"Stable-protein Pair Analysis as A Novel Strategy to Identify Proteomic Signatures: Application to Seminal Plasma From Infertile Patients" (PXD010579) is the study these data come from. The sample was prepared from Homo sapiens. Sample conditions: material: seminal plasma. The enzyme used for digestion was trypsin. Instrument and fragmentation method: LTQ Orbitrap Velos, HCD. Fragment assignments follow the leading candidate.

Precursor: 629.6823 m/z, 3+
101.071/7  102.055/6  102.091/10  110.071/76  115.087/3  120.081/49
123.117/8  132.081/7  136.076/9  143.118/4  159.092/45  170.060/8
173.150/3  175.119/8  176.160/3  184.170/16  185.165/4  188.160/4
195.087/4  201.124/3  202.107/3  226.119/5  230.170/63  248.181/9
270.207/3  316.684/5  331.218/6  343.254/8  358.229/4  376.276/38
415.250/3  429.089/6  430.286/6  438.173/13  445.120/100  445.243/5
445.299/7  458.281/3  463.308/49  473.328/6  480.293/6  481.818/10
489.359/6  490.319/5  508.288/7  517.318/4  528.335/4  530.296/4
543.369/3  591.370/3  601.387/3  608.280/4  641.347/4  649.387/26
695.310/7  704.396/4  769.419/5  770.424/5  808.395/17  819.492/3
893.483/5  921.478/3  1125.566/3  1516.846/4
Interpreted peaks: 101.071: Imm-Q, 110.071: Imm-H, 120.081: Imm-F, 159.092: Imm-W, 195.087: HG internal, 201.124: b2, 230.170: tag ion, 316.684: y3-NH3++, 376.276: y1, 438.173: HGQD internal, 445.299: y2-H2O, 463.308: y2, 480.293: a5, 508.288: b5, 649.387: y3, 808.395: b8, 819.492: y5, 893.483: a9, 921.478: b9, 1125.566: b11
Assignment: LSGLHGQDLFGIWSK[TMT6plex]
Reliability: 0.99
Competing matches: -
Molecular formula: C85[13C]4H136N21[15N]O23
Calculated monoisotopic mass: 1886.0253 Da
Mass error: -0.1 ppm
From protein: Prostatic acid phosphatase (ACP3, P15309)
Species: Homo sapiens
Order taken from the database: L1-S2, G3-H5, G6-D8